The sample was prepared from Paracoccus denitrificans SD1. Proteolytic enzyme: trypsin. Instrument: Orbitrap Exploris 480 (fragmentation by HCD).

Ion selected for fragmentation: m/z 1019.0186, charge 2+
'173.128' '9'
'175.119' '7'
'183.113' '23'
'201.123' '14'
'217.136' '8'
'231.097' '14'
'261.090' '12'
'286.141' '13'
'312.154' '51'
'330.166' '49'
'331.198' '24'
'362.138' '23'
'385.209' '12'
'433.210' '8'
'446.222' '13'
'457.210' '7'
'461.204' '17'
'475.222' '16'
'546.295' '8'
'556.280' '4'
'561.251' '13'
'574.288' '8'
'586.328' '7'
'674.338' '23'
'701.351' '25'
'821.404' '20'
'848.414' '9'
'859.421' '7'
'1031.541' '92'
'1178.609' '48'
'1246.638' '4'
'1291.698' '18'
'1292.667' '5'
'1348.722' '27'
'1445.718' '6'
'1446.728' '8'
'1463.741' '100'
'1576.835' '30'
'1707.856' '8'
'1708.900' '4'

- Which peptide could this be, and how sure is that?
  - VTEMLN[Deamidated]GLFPLFLDDPSK (99%)

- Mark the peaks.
  * 173.128 = a2
* 183.113 = b2-H2O
* 201.123 = b2
* 231.097 = int TE
* 261.090 = int EM
* 286.141 = int LN[Deamidated]G
* 312.154 = b3-H2O
* 330.166 = b3
* 331.198 = y3
* 362.138 = int TEM
* 433.210 = a4
* 446.222 = y4
* 461.204 = b4
* 475.222 = int TEML
* 546.295 = a5
* 556.280 = b5-H2O
* 561.251 = y5
* 574.288 = b5
* 674.338 = y6
* 701.351 = int PLFLDD
* 821.404 = y7
* 859.421 = b8
* 1031.541 = y9
* 1178.609 = y10
* 1291.698 = y11
* 1348.722 = y12
* 1445.718 = y13-H2O
* 1446.728 = y13-NH3
* 1463.741 = y13
* 1576.835 = y14
* 1707.856 = y15

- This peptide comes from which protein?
  Deoxyguanosinetriphosphate triphosphohydrolase-like protein (Pden_0927, A1B0J4), residues 318 to 335.

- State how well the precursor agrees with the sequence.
  The error is +2.5 ppm, given a calculated m/z of 1019.0161.